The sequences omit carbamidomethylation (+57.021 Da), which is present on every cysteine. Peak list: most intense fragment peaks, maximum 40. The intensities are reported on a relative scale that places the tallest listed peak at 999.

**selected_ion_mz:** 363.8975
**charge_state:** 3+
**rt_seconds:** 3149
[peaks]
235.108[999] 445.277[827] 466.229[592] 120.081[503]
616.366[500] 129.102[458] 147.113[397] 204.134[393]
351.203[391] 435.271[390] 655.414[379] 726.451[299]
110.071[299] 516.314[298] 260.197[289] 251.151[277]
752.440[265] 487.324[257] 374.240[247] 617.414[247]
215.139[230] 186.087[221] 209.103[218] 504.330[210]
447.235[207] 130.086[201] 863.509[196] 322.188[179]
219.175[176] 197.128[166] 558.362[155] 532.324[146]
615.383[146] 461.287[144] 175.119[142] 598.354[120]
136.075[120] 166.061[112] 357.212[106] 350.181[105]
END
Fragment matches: 147.11 [y1 +K], 260.20 [y2 +L], 374.24 [y3 +N], 445.28 [y4 +A], 558.36 [y5 +I], 655.41 [y6 +P], 726.45 [y7 +A], 863.51 [y8 +H], 435.27 [b4], 532.32 [b5 +P], 129.10 [y1-H2O], 130.09 [y1-NH3], 357.21 [y3-NH3], 504.33 [a5], 322.19 [int(LHA)], 110.07 [H immonium]
What it could be: {"LLHAPIANLK": "99%"}
Modifications: none; Elemental formula: C51H88N14O12; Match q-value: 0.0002; Precursor neutral mass: 1088.671 Da; Termini: one end was not made by the enzyme

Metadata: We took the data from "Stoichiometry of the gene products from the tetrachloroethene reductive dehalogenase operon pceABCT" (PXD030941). The protease used was trypsin. The instrument was Orbitrap Exploris 480.